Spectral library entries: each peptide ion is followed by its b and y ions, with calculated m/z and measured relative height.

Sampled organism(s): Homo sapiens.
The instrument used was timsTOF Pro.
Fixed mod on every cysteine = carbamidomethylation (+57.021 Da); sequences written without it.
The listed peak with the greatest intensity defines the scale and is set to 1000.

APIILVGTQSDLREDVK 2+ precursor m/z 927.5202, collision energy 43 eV
• [246.181,832] = y2+
• [282.181,1000] = b3+
• [395.265,442] = b4+
• [490.251,379] = y4+
• [508.349,484] = b5+
• [607.418,748] = b6+
• [646.352,453] = y5+
• [664.439,516] = b7+
• [759.436,663] = y6+
• [765.487,116] = b8+
• [961.495,737] = y8+
• [1089.553,432] = y9+
• [1190.601,495] = y10+
• [1247.623,600] = y11+
• [1346.691,463] = y12+
• [1459.775,274] = y13+

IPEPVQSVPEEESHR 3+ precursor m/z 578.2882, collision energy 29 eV
• [329.151,333] = y5++
• [393.672,366] = y6++
• [399.210,155] = y3+
• [437.239,272] = b4+
• [442.199,859] = y7++
• [491.733,404] = y8++
• [528.253,207] = y4+
• [535.249,446] = y9++
• [536.308,502] = b5+
• [657.295,559] = y5+
• [664.366,319] = b6+
• [697.339,239] = y12++
• [751.398,197] = b7+
• [761.860,484] = y13++
• [786.338,117] = y6+
• [810.387,272] = y14++
• [850.467,263] = b8+
• [883.390,1000] = y7+
• [982.459,113] = y8+
• [1069.491,169] = y9+
• [1076.562,56] = b10+

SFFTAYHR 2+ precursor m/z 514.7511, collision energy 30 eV
• [235.108,122] = b2+
• [312.178,140] = y2+
• [382.176,118] = b3+
• [475.241,502] = y3+
• [483.224,129] = b4+
• [546.278,417] = y4+
• [554.261,68] = b5+
• [647.326,1000] = y5+
• [794.394,496] = y6+
• [941.463,124] = y7+

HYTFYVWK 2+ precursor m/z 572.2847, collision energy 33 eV
• [301.130,714] = b2+
• [333.192,492] = y2+
• [402.177,487] = b3+
• [432.261,339] = y3+
• [549.246,677] = b4+
• [595.324,169] = y4+
• [712.309,1000] = b5+
• [742.392,222] = y5+
• [811.377,428] = b6+
• [843.440,857] = y6+
• [997.457,281] = b7+
• [1006.503,196] = y7+

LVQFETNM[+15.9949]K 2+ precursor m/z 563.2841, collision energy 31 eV
• [408.191,828] = y3+
• [488.287,569] = b4+
• [509.239,828] = y4+
• [638.281,707] = y5+
• [785.350,1000] = y6+
• [832.420,379] = b7+
• [913.408,517] = y7+

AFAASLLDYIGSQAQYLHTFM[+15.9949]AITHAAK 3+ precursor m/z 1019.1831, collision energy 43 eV
• [290.150,889] = b3+
• [361.187,400] = b4+
• [448.219,544] = b5+
• [561.303,311] = b6+
• [674.387,578] = b7+
• [859.938,456] = y15++
• [1052.536,1000] = y19++
• [1134.068,611] = y20++
• [1384.181,511] = b25++